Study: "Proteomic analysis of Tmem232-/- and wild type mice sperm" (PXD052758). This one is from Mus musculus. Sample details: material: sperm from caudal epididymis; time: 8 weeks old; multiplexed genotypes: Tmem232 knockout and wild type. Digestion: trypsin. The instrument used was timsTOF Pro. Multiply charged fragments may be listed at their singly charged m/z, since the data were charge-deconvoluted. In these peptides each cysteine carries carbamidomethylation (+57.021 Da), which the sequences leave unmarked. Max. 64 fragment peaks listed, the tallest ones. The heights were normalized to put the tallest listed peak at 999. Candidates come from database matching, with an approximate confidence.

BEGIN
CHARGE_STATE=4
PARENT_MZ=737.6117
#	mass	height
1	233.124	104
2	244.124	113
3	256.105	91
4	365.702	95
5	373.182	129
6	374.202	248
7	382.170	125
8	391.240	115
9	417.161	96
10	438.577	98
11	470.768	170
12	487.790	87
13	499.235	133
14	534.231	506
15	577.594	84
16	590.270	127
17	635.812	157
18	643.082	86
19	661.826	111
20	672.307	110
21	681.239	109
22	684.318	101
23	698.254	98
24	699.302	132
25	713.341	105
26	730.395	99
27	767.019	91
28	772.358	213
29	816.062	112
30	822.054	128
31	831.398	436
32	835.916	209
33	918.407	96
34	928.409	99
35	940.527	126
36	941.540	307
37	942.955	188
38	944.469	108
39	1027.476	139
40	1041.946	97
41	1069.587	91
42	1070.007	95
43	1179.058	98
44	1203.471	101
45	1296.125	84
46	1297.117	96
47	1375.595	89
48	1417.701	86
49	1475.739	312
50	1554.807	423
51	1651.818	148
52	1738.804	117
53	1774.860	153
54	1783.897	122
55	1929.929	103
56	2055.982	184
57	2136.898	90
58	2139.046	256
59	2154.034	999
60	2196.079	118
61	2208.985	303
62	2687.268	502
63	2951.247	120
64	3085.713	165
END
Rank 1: LFPYLCPCLNDGGENKEPLHIVHPQ
Confidence: 90%
Formula: C132H199N35O38S2 | Precursor mass error: +0.7 ppm | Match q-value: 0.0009 | Taxon: Mus musculus | Observed mass: 2946.418 Da
Fragment ions: 730.395 = y6, 365.702 = y6++, 940.527 = y8, 470.768 = y8++, 1069.587 = y9, 1554.807 = y14, 1783.897 = y16, 2154.034 = y19, 2687.268 = y23, 1417.701 = y24++, 1651.818 = y15-H2O, 1375.595 = b11-H2O